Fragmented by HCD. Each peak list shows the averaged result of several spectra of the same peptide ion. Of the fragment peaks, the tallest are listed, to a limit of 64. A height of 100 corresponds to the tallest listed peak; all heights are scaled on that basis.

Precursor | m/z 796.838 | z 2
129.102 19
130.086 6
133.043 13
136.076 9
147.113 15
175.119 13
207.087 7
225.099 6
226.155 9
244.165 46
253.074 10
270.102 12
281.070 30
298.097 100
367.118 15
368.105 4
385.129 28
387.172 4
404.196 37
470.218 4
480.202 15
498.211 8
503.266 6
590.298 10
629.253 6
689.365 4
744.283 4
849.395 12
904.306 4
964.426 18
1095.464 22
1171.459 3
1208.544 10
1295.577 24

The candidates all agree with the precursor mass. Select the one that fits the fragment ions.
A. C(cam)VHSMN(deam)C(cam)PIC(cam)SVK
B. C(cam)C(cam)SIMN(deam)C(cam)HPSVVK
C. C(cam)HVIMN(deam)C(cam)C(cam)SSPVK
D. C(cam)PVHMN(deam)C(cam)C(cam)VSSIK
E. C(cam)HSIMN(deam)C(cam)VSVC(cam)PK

E, namely C(cam)HSIMN(deam)C(cam)VSVC(cam)PK. Matches (b and y ions) = 1 for A, 1 for B, 3 for C, 1 for D and 17 for E.

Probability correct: 0.99
Fragment ions: 147.11 (y1); 244.17 (y2); 404.20 (y3); 503.27 (y4); 590.30 (y5); 689.37 (y6); 849.40 (y7); 964.43 (y8); 1095.46 (y9); 1208.54 (y10); 1295.58 (y11); 298.10 (b2); 385.13 (b3); 498.21 (b4); 629.25 (b5); 744.28 (b6); 904.31 (b7); 129.10 (y1-H2O); 130.09 (y1-NH3); 226.16 (y2-H2O); 387.17 (y3-NH3); 367.12 (b3-H2O); 480.20 (b4-H2O); 1171.46 (b10-H2O); 133.04 (a1); 270.10 (a2); 470.22 (a4); 207.09 (internal-HS-H2O); 225.10 (internal-HS)